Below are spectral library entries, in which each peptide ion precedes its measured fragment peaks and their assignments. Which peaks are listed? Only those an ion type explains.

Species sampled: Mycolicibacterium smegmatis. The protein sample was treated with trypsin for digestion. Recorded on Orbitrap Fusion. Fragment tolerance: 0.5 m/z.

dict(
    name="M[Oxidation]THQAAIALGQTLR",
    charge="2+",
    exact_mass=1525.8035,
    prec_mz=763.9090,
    mz=[175.06,249.12,514.05,574.38,640.10,690.71,754.94,758.50,942.70,1013.63,1141.86],
    relInt=[55,44,37,37,62,57,66,58,54,100,46],
    ion=["y1","b2","b4","y5","y12++","y13++","prec-H2O++","y7","y9","y10","y11"]
)
Est. probability: 99%

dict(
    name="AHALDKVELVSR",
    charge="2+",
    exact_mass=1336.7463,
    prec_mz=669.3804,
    mz=[175.15,181.12,209.16,262.09,280.18,361.26,393.30,474.43,508.39,565.46,603.46,634.10,660.43,702.50,735.47,830.60,831.62,945.62,946.57,1058.70,1112.69,1129.68,1130.72],
    relInt=[10,24,100,12,65,5,6,10,9,18,17,32,7,20,4,30,8,31,12,44,4,75,28],
    ion=["y1","a2","b2","y2 or b3-H2O","b3","y3","b4","y4","b5","y10++","y5","y11++","prec-H2O++","y6","b7","y7","y7 13C","y8","y8 13C","y9","y10-NH3","y10","y10 13C"]
)
Est. probability: 99%

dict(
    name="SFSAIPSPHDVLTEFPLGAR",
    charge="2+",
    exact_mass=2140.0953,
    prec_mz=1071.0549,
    mz=[175.14,235.15,304.21,322.30,365.19,375.19,376.19,393.27,399.24,513.23,726.67,890.35,1003.61,1102.79],
    relInt=[87,63,64,26,33,100,36,24,31,26,40,28,45,30],
    ion=["y1","b2","b3-H2O","b3","a4","b4-H2O","b4-H2O 13C","b4","y4-NH3","y5","y13++","y8","y9","y10"]
)
Est. probability: 99%